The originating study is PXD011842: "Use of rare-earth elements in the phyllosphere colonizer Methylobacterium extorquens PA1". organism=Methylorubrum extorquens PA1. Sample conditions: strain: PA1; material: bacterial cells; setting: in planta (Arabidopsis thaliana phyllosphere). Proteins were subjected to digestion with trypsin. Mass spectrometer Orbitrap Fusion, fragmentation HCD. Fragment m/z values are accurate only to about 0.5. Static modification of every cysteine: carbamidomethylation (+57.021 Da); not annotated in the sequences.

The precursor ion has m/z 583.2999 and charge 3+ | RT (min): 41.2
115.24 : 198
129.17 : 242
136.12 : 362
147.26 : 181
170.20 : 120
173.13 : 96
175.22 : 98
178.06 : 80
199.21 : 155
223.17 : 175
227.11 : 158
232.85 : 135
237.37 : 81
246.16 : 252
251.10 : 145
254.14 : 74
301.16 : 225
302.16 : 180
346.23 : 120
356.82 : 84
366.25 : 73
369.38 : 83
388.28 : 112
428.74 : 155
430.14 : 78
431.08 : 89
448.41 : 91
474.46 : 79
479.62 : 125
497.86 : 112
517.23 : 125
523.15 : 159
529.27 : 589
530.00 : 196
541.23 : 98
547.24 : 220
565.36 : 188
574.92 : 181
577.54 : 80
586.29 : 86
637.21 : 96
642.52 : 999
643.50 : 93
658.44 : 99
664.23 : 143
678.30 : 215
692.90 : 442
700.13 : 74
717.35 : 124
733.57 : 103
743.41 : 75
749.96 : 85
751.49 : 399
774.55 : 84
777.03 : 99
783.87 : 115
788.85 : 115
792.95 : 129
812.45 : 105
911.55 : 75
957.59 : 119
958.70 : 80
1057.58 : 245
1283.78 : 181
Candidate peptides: {"YSLTPEPGGDRTVEVK": "secure"}
PTMs: none
Formula: C76H122N20O27
Precursor mass error: -0.5 ppm
Explained intensity: 48%
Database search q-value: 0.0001
Protein match: 4-hydroxy-3-methylbut-2-en-1-yl diphosphate synthase (flavodoxin) (ispG, A0A2N9AUL0)
Observed mass: 1746.878 Da
Residues the ladder does not order: Y1-S2, P5-E6, P7-D10, R11-T12, V13-E14
Interpreted peaks:
115.24 : 198 ?
129.17 : 242 y1-H2O
136.12 : 362 Imm-Y
147.26 : 181 y1
170.20 : 120 ?
173.13 : 96 ?
175.22 : 98 ?
178.06 : 80 ?
199.21 : 155 ?
223.17 : 175 a2
227.11 : 158 ?
232.85 : 135 ?
237.37 : 81 ?
246.16 : 252 y2
251.10 : 145 b2
254.14 : 74 ?
301.16 : 225 ?
302.16 : 180 ?
346.23 : 120 b3-H2O or b6^2+
356.82 : 84 ?
366.25 : 73 y6^2+
369.38 : 83 ?
388.28 : 112 ?
428.74 : 155 y12^3+
430.14 : 78 ?
431.08 : 89 ?
448.41 : 91 ?
474.46 : 79 y4
479.62 : 125 ?
497.86 : 112 ?
517.23 : 125 ?
523.15 : 159 ?
529.27 : 589 y10^2+ or y15^3+
530.00 : 196 ?
541.23 : 98 ?
547.24 : 220 ?
565.36 : 188 ?
574.92 : 181 ?
577.54 : 80 prec-H2O^3+
586.29 : 86 ?
637.21 : 96 ?
642.52 : 999 y12^2+
643.50 : 93 ?
658.44 : 99 ?
664.23 : 143 ?
678.30 : 215 b13-H2O^2+
692.90 : 442 y13^2+
700.13 : 74 ?
717.35 : 124 ?
733.57 : 103 ?
743.41 : 75 ?
749.96 : 85 ?
751.49 : 399 b14^2+
774.55 : 84 ?
777.03 : 99 ?
783.87 : 115 ?
788.85 : 115 ?
792.95 : 129 ?
812.45 : 105 ?
911.55 : 75 ?
957.59 : 119 ?
958.70 : 80 ?
1057.58 : 245 y10
1283.78 : 181 y12